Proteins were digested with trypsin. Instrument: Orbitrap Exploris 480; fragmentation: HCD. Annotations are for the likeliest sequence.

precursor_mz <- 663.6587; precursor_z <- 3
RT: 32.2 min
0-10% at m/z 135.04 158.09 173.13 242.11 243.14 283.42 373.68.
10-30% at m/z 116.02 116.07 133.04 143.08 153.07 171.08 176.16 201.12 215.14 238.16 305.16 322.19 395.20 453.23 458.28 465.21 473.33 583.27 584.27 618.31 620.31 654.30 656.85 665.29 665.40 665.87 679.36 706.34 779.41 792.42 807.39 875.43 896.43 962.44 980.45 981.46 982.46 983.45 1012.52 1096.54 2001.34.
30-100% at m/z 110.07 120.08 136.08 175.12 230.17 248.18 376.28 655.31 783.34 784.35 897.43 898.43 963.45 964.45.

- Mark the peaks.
  230.17 → cleaved tag
120.08 → Imm-F
783.34 → y6
175.12 → y1
963.45 → b6-18 13C
896.43 → y7
458.28 → b1
962.44 → b6-18
654.30 → y5
133.04 → Imm-C(cam)
618.31 → b2
980.45 → b6
1096.54 → y9
322.19 → y2
583.27 → y4
305.16 → y2-17
875.43 → b5-18
158.09 → y1-17

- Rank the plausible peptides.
  [+229.1629]-K[+100.0160]C[+57.0215]STSSLLEAC[+57.0215]TFR (0.90)

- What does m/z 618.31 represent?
  The peak at m/z 618.31 is b2: the first 2 residues (KC), charge 1+.

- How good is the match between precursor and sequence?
  The expected m/z is 663.6588, making the error -0.2 ppm.

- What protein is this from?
  Serotransferrin (TF, P02787), residues 683 to 696.

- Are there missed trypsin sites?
  Zero.